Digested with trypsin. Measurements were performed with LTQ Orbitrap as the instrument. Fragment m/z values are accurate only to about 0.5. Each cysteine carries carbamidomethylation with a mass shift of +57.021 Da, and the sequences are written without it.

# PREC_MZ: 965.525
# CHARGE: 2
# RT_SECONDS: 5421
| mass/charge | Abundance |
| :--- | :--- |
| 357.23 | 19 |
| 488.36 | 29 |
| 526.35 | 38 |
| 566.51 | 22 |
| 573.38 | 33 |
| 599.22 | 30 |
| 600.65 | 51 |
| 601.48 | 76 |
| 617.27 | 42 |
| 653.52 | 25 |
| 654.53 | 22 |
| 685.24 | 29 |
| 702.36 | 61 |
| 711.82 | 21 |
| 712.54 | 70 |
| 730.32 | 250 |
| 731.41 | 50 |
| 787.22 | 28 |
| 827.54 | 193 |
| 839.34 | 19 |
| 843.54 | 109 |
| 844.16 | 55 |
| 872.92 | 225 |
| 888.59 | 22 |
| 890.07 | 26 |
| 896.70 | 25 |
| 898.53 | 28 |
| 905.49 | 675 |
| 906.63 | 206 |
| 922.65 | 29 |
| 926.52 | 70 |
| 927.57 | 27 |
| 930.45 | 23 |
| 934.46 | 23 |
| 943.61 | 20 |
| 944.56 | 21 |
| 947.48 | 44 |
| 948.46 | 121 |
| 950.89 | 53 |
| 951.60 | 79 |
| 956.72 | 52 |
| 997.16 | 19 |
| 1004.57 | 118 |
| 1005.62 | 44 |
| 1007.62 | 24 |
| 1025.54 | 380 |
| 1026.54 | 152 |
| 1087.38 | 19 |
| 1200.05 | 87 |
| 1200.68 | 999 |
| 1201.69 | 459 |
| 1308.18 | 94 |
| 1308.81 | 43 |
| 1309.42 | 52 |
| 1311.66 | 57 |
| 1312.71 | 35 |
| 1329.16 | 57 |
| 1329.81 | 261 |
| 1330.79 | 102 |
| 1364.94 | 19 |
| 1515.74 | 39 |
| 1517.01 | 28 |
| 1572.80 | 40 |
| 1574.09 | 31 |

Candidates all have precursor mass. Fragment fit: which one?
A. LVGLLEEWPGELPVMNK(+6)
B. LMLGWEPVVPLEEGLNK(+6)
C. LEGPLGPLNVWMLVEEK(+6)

Selected: B, LMLGWEPVVPLEEGLNK(+6).

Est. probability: 0.99
Ion assignments:
573.38,a5
702.36,a6
730.32,b6
731.41,b6 isotope
827.54,b7
843.54,y15++
898.53,a8
905.49,y8
906.63,y8 isotope
926.52,b8
927.57,b8 isotope
1004.57,y9
1005.62,y9 isotope
1007.62,b9-H2O
1025.54,b9
1026.54,b9 isotope
1200.68,y11
1201.69,y11 isotope
1311.66,y12-H2O
1329.81,y12
1330.79,y12 isotope
1515.74,y13
1572.80,y14